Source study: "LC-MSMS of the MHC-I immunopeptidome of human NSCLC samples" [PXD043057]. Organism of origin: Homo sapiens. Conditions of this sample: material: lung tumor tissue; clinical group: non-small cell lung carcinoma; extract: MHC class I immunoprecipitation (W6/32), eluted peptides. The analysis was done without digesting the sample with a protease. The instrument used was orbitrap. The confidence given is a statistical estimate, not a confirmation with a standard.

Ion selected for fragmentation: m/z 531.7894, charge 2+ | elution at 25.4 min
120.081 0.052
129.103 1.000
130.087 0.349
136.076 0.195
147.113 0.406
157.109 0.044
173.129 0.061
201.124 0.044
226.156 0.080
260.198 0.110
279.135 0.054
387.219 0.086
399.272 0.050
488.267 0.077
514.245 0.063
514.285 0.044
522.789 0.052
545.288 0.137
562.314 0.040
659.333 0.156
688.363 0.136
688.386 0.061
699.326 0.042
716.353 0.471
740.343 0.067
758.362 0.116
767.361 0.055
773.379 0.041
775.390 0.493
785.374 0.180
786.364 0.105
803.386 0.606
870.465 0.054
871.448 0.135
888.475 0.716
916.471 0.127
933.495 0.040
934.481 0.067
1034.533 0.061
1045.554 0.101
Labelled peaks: 147.113 -> y1 +K; 260.198 -> y2 +L; 387.219 -> b3 +RMV; 488.267 -> b4 +T; 545.288 -> b5 +G; 659.333 -> b6 +N; 716.353 -> b7 +G; 803.386 -> b8 +S; 916.471 -> b9 +L; 129.103 -> y1-H2O; 130.087 -> y1-NH3; 699.326 -> b7-NH3; 785.374 -> b8-H2O; 786.364 -> b8-NH3; 688.363 -> a7; 775.390 -> a8; 888.475 -> a9; 522.789 -> precursor-H2O(2+); 173.129 -> internal VT-CO; 201.124 -> internal VT
Peptide matches:
  RMVTGNGSLK (confidence 99%)
PTMs: none
Molecular formula: C43H79N15O14S
Precursor error: -0.9 ppm
Explained intensity: 79%
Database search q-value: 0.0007
Species: Homo sapiens
Precursor neutral mass: 1061.564 Da
Order taken from the database: R1-V3